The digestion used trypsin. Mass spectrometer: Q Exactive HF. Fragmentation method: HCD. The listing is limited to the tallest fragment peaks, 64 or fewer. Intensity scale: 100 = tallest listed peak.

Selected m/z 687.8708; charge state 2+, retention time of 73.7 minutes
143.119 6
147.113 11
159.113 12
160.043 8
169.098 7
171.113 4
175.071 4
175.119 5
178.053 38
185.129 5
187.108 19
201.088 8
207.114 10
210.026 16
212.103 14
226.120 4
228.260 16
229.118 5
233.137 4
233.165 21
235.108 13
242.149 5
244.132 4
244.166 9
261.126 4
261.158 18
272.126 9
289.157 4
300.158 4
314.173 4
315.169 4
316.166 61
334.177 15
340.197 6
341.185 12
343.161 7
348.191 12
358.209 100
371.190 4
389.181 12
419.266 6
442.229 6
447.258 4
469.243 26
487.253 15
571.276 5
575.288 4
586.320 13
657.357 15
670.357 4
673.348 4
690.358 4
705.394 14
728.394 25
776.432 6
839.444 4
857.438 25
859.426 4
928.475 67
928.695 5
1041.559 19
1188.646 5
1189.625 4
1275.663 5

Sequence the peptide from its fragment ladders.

The neutral mass calculated from the precursor m/z 687.8708 and charge 2+ is 1373.727 Da.

y series read C-terminus first; origin at water plus a proton (19.018):
y1 147.113: +128.095 = K
y2 261.158: +114.045 = N
y3 358.209: +97.051 = P
y4 487.253: +129.044 = E
y5 586.320: +99.067 = V
y6 657.357: +71.037 = A
y7 728.394: +71.037 = A
y8 857.438: +129.044 = E
y9 928.475: +71.037 = A
y10 1041.559: +113.084 = L/I
y12 1275.663: +234.104 = a gap consistent with A + Y, or F + S, or H + P
End of the y ladder to MH+: 99.07 = V

Take a proton (1.007) as the start and read the b series from the N-terminus:
b2 187.108: +186.101 = a gap consistent with S + V
b3 334.177: +147.069 = F
b4 447.258: +113.081 = L/I

Joining the ladders at b 187.108 and y 1275.663: 87.03 = S

Result: VSFIAEAAVEPNK, 1373.719 Da (calculated). Telling L from I takes more than these masses.

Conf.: 99%
Ions assigned: 147.11: y1; 261.16: y2; 358.21: y3; 487.25: y4; 586.32: y5; 657.36: y6; 728.39: y7; 857.44: y8; 928.48: y9; 1041.56: y10; 1275.66: y12; 187.11: b2; 334.18: b3; 447.26: b4; 244.13: y2-NH3; 340.20: y3-H2O; 341.19: y3-NH3; 469.24: y4-H2O; 169.10: b2-H2O; 316.17: b3-H2O; 159.11: a2; 419.27: a4; 143.12: int(AV-CO); 171.11: int(AV); 185.13: int(IA); 201.09: int(AE); 207.11: int(SF-CO); 212.10: int(PN); 229.12: int(VE); 235.11: int(SF); 242.15: int(AAV); 272.13: int(AEA); 300.16: int(AVE); 314.17: int(IAE); 343.16: int(AEAA); 348.19: int(SFI); 371.19: int(EAAV)